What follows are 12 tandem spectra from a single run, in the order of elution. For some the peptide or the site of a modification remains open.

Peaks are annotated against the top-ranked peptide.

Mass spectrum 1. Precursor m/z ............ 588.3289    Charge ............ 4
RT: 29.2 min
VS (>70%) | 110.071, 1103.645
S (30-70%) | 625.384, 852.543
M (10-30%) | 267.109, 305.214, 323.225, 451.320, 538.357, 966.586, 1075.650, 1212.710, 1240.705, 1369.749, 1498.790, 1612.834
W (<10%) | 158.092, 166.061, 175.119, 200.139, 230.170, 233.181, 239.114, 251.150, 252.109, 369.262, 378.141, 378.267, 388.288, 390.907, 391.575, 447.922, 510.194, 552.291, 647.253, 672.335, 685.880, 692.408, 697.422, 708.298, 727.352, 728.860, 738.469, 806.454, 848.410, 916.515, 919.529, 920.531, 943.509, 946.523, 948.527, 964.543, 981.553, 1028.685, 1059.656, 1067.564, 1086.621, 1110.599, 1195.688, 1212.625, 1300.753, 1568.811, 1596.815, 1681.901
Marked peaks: 451.320 (y1), 538.357 (y2), 625.384 (y3), 738.469 (y4), 981.553 (y6), 1110.599 (y7), 369.262 (b1^2), 852.543 (b2), 966.586 (b3), 1103.645 (b4), 1240.705 (b5), 1369.749 (b6), 1498.790 (b7), 1612.834 (b8), 1086.621 (b4-NH3), 1075.650 (a4), 1212.710 (a5), 239.114 (int HE-CO), 252.109 (int NH), 267.109 (int HE), 510.194 (int HEEN), 110.071 (imm(H)), 305.214 (whole tag)
Candidate: [+304.2071]-K[+304.2071]N[+0.9840]NHHEENISSK[+304.2071] 0.90 / [+304.2071]-K[+304.2071]NN[+0.9840]HHEENISSK[+304.2071] 0.05
PTMs: a TMTpro tag on the N-terminus, a TMTpro tag on K1, deamidation on N2 and a TMTpro tag on K12; Calculated monoisotopic mass: 2349.2859 Da; Precursor error: +0.3 ppm; Explained intensity: 73%; Neutral mass: 2349.286 Da

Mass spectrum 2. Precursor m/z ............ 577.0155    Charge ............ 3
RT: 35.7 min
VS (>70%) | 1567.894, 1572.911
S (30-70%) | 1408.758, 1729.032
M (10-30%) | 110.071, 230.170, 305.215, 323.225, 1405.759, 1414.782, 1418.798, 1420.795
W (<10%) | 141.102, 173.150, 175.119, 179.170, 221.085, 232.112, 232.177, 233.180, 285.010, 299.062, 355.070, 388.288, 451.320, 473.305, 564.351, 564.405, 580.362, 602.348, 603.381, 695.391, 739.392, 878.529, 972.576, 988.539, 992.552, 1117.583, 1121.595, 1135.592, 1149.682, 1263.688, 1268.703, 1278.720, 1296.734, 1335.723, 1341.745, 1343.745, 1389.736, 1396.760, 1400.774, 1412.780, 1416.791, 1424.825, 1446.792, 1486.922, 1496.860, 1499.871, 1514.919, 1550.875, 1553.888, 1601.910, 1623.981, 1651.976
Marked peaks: 451.320 (y1), 580.362 (y2), 695.391 (y3), 564.351 (y4^2), 473.305 (b2), 602.348 (b3), 1149.682 (b5), 1278.720 (b6), 1729.032 (precursor), 305.215 (whole tag)
Candidate: [+304.2071]-PAEK[+304.2071]DEK[+304.2071] 0.75
Neutral mass: 1728.025 Da

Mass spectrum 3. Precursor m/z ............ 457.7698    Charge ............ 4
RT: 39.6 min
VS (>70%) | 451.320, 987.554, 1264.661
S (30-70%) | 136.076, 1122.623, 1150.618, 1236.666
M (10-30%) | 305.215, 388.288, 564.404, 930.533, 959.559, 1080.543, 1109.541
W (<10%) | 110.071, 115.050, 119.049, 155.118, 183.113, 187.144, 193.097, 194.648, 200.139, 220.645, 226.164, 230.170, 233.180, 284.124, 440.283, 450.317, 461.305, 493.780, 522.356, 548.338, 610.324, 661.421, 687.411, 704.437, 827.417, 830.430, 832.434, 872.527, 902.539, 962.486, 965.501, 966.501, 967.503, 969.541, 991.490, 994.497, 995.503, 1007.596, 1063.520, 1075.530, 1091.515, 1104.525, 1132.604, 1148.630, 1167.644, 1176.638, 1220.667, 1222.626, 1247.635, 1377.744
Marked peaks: 451.320 (y1), 226.164 (y1^2), 564.404 (y2), 548.338 (b2), 704.437 (b3), 930.533 (b5), 987.554 (b6), 1150.618 (b7), 1264.661 (b8), 1377.744 (b9), 661.421 (y3-NH3), 687.411 (b3-NH3), 969.541 (b6-H2O), 1132.604 (b7-H2O), 1247.635 (b8-NH3), 902.539 (a5), 959.559 (a6), 1122.623 (a7), 1236.666 (a8), 284.124 (int PEG), 136.076 (imm(Y)), 305.215 (whole tag)
Candidate: DK[+304.2071]RPEGYNLK[+304.2071] 0.99
PTMs: a TMTpro tag on K2 and a TMTpro tag on K10; Calculated monoisotopic mass: 1827.0500 Da; Precursor error: +0.1 ppm; Explained intensity: 78%; Neutral mass: 1827.050 Da

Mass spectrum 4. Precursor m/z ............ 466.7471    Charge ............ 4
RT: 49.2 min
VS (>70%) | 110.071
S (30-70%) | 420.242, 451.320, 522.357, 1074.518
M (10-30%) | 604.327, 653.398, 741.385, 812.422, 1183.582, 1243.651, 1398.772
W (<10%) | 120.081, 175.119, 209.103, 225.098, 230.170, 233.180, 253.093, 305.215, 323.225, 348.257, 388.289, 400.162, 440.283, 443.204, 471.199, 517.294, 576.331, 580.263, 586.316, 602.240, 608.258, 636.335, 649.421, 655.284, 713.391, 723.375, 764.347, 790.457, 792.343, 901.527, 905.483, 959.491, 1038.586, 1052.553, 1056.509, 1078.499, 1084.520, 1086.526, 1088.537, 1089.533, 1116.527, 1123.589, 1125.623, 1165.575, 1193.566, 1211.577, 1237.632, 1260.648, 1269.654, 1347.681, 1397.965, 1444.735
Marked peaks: 451.320 (y1), 522.357 (y2), 653.398 (y3), 790.457 (y4), 905.483 (y5), 1052.553 (y6), 1123.589 (y7), 1260.648 (y8), 1347.681 (y9), 1444.735 (y10), 420.242 (b1), 517.294 (b2), 604.327 (b3), 741.385 (b4), 812.422 (b5), 959.491 (b6), 1074.518 (b7), 1211.577 (b8), 586.316 (b3-H2O), 723.375 (b4-H2O), 1056.509 (b7-H2O), 1193.566 (b8-H2O), 576.331 (a3), 713.391 (a4), 1183.582 (a8), 209.103 (int HA), 225.098 (int SH), 253.093 (int N[+0.9840]H), 400.162 (int FN[+0.9840]H), 443.204 (int SHAF), 471.199 (int HAFN[+0.9840]), 655.284 (int PSHAFN[+0.9840]), 110.071 (imm(H)), 120.081 (imm(F)), 305.215 (whole tag)
Candidate: [+304.2071]-DPSHAFN[+0.9840]HMAK[+304.2071] 0.99
PTMs: a TMTpro tag on the N-terminus, deamidation on N7 and a TMTpro tag on K11; Calculated monoisotopic mass: 1862.9594 Da; Precursor error: -0.1 ppm; Explained intensity: 77%; Neutral mass: 1862.959 Da

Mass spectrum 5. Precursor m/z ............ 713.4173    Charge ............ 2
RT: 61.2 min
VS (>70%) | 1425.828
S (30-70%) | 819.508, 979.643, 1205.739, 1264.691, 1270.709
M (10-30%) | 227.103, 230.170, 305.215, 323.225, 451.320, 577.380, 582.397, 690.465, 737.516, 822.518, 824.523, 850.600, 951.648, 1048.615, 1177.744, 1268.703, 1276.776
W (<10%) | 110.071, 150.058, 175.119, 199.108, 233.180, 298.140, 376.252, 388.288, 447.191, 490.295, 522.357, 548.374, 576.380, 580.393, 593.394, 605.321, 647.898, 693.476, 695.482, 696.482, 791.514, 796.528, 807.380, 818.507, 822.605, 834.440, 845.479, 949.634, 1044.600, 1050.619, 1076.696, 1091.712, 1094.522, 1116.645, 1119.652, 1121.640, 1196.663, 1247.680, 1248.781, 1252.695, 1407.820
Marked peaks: 150.058 (y1), 447.191 (y4), 737.516 (b1), 850.600 (b2), 979.643 (b3), 1076.696 (b4), 1205.739 (b5), 1276.776 (b6), 822.605 (a2), 951.648 (a3), 1177.744 (a5), 1248.781 (a6), 1425.828 (precursor), 298.140 (int PEA), 305.215 (whole tag)
Candidate: [+304.2071]-K[+304.2071]IEPEAM 0.95
PTMs: a TMTpro tag on the N-terminus and a TMTpro tag on K1; Calculated monoisotopic mass: 1424.8194 Da; Precursor error: +0.4 ppm; Explained intensity: 39%; From protein: Band 4.1-like protein 1 (Epb41l1, Q9WTP0); Neutral mass: 1424.820 Da

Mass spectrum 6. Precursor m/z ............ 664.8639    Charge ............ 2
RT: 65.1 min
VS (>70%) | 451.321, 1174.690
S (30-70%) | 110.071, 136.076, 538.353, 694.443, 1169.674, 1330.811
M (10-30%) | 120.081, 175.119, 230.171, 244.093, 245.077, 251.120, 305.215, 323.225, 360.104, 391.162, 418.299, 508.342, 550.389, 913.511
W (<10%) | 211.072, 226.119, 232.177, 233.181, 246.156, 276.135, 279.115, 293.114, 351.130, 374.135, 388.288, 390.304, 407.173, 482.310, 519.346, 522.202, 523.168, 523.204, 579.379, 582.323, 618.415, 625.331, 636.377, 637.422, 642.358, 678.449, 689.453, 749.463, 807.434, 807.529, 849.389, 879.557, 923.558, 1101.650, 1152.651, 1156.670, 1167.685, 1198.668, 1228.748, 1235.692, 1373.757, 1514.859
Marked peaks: 451.321 (y1), 538.353 (y2), 637.422 (y3), 694.443 (y4), 807.529 (y5), 279.115 (b2), 407.173 (b3), 522.202 (b4), 251.120 (a2), 391.162 (int FQD), 120.081 (imm(F)), 305.215 (whole tag)
Candidate: MFQDIGVSK[+304.2071] 0.99
PTMs: a TMTpro tag on K9; Calculated monoisotopic mass: 1327.7131 Da; Precursor error: +0.1 ppm; Explained intensity: 31%; From protein: Cullin-1 (Cul1, A0A8I5Y0H0); Neutral mass: 1327.713 Da

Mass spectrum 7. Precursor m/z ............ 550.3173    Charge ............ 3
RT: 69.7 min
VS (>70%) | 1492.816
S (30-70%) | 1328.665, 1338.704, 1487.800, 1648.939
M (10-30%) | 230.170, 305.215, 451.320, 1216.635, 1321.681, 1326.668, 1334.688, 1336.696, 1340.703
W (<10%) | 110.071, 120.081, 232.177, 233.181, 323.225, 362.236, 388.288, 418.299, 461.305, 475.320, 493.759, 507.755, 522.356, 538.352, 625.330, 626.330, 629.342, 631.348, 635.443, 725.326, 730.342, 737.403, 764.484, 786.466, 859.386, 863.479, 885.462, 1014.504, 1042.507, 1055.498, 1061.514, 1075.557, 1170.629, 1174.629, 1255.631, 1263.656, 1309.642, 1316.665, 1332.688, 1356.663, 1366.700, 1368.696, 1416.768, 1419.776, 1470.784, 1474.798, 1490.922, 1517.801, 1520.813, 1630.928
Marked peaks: 451.320 (y1), 522.356 (y2), 635.443 (y3), 764.484 (y4), 1075.557 (y7), 1174.629 (y8), 362.236 (b1), 475.320 (b2), 885.462 (b6), 1014.504 (b7), 1648.939 (precursor), 305.215 (whole tag)
Candidate: [+304.2071]-GLVSSDELAK[+304.2071] and a sodium ion in place of a proton (+21.982 Da), position not fixed by the fragments 0.40
Neutral mass: 1647.930 Da

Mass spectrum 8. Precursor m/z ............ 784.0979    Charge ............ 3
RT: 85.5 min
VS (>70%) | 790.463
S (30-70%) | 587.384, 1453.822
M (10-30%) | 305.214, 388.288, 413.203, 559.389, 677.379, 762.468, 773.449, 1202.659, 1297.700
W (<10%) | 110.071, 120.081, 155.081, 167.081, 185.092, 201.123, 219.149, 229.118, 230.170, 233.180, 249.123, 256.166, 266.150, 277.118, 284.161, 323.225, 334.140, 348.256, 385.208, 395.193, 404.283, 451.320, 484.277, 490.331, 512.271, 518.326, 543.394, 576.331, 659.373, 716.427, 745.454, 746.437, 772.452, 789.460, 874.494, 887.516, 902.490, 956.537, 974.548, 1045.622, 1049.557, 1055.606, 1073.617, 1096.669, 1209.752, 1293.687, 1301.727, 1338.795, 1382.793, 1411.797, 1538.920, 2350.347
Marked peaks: none made
Candidate: unknown
Neutral mass: 2349.272 Da

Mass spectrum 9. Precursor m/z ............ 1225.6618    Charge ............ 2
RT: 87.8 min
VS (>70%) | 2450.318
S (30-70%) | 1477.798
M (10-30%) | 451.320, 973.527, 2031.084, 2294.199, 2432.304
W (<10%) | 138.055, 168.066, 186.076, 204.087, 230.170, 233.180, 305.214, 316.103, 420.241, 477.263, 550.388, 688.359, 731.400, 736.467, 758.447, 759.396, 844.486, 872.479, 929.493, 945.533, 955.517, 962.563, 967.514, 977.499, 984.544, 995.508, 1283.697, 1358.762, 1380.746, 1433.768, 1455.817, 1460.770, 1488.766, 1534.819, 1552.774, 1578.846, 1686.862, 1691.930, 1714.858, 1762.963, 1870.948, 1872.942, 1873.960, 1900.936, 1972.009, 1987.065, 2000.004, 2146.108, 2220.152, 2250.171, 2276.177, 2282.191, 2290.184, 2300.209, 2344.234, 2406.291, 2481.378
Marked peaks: 451.320 (y1), 550.388 (y2), 736.467 (y3), 984.544 (y5), 1283.697 (y8), 1380.746 (y9), 1477.798 (y10), 1578.846 (y11), 1691.930 (y12), 1762.963 (y13), 2031.084 (y16), 420.241 (b1), 477.263 (b2), 688.359 (b4), 759.396 (b5), 872.479 (b6), 973.527 (b7), 1714.858 (b14), 1900.936 (b15), 2000.004 (b16), 967.514 (y5-NH3), 1460.770 (y10-NH3), 955.517 (b7-H2O), 731.400 (a5), 844.486 (a6), 945.533 (a7), 1686.862 (a14), 1872.942 (a15), 1972.009 (a16), 2450.318 (precursor), 305.214 (whole tag)
Candidate: [+304.2071]-DGPNALTPPPTTPEWVK[+304.2071] + a sodium ion in place of a proton (+21.982 Da) (site open) 0.90
Neutral mass: 2449.309 Da

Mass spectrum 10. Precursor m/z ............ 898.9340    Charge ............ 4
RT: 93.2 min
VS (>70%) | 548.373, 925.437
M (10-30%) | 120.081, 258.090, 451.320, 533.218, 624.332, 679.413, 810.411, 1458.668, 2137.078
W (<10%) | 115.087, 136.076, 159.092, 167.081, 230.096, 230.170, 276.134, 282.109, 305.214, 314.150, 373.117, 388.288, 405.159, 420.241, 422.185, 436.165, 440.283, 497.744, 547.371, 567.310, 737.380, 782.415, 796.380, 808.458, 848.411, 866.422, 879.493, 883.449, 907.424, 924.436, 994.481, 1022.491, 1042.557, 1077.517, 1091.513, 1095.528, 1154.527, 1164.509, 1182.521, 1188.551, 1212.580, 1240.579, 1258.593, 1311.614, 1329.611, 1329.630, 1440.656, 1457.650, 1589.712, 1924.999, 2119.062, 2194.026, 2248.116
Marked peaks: 451.320 (y1), 548.373 (y2), 679.413 (y3), 808.458 (y4), 879.493 (y5), 1042.557 (y6), 373.117 (int DPC[+57.0215]), 405.159 (int PC[+57.0215]F), 436.165 (int C[+57.0215]FQ), 533.218 (int PC[+57.0215]FQ), 120.081 (imm(F)), 136.076 (imm(Y)), 159.092 (imm(W)), 305.214 (whole tag)
Candidate: [+304.2071]-GSRDFGWDPC[+57.0215]FQPDGYEQTYAEMPK[+304.2071] via the M+3 peak 0.85
PTMs: a TMTpro tag on the N-terminus, carbamidomethylation on C10 and a TMTpro tag on K25; Calculated monoisotopic mass: 3588.6575 Da; Explained intensity: 35%; From protein: Inosine triphosphate pyrophosphatase (Itpa, D3ZW55); Neutral mass: 3591.707 Da (M+3 peak)

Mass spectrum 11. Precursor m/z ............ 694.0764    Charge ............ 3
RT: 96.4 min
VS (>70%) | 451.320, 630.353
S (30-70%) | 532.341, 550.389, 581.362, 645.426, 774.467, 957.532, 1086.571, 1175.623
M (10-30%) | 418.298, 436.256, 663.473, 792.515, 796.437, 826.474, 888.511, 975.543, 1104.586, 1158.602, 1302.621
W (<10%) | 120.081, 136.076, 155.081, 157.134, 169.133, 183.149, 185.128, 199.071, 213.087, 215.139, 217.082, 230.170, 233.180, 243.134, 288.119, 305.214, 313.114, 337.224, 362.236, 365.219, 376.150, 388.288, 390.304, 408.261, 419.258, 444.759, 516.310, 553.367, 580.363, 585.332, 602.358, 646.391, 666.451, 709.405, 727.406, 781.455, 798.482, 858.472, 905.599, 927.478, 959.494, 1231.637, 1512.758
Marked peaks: 451.320 (y1), 550.389 (y2), 663.473 (y3), 792.515 (y4), 905.599 (y5), 419.258 (b1), 532.341 (b2), 645.426 (b3), 774.467 (b4), 888.511 (b5), 975.543 (b6), 1104.586 (b7), 1175.623 (b8), 957.532 (b6-H2O), 1086.571 (b7-H2O), 1158.602 (b8-NH3), 157.134 (int AL-CO), 185.128 (int AL), 199.071 (int SE-H2O), 215.139 (int LE-CO), 217.082 (int SE), 243.134 (int LE), 288.119 (int SEA), 305.214 (whole tag)
Candidate: [+304.2071]-NILENSEALELVK[+304.2071] 0.99
PTMs: a TMTpro tag on the N-terminus and a TMTpro tag on K13; Calculated monoisotopic mass: 2079.2073 Da; Precursor error: +0.1 ppm; Explained intensity: 60%; From protein: Gamma-enolase (Eno2, P07323); Neutral mass: 2079.207 Da

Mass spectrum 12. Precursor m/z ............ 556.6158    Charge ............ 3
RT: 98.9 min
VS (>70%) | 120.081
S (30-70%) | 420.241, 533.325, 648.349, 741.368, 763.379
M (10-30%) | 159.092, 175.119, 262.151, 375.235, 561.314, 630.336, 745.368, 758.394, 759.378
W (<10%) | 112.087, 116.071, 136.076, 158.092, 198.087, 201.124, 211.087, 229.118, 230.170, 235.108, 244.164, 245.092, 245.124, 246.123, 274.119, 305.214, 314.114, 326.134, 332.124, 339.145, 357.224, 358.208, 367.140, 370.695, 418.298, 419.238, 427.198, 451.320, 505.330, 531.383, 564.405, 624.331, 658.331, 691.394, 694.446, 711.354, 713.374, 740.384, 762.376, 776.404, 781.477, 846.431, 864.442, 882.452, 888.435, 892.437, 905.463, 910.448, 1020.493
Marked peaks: 175.119 (y1), 262.151 (y2), 375.235 (y3), 561.314 (y4), 630.336 (y5), 758.394 (y6), 905.463 (y7), 1020.493 (y8), 420.241 (b1), 533.325 (b2), 648.349 (b3), 763.379 (b4), 910.448 (b5), 158.092 (y1-NH3), 245.124 (y2-NH3), 357.224 (y3-H2O), 358.208 (y3-NH3), 740.384 (y6-H2O), 741.368 (y6-NH3), 370.695 (y6-H2O^2), 888.435 (y7-NH3), 745.368 (b4-H2O), 892.437 (b5-H2O), 505.330 (a2), 882.452 (a5), 198.087 (int QS[-18.0106]), 201.124 (int LS), 229.118 (int LD), 112.087 (imm(R-NH3)), 120.081 (imm(F)), 159.092 (imm(W)), 305.214 (whole tag)
Candidate: [+304.2071]-DLDDFQS[-18.0106]WLSR 0.90
PTMs: a TMTpro tag on the N-terminus and dehydration on S7; Calculated monoisotopic mass: 1666.8276 Da; Precursor error: -1.2 ppm; Explained intensity: 78%; From protein: Spectrin beta chain (Sptbn1, A6JQC5); Neutral mass: 1666.826 Da

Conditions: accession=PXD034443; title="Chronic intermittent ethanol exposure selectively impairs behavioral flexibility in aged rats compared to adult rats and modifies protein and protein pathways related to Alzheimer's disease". Material from Rattus norvegicus was analysed. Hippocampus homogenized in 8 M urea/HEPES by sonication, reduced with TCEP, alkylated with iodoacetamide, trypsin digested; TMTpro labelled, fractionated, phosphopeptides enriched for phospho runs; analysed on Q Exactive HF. Experimental condition: material: hippocampus; time: young adult (8 weeks old at start); tmt mix: ethanol gavage and water gavage rats; fraction: 1. Proteins were cut into peptides with trypsin. The peptides were measured on Q Exactive HF.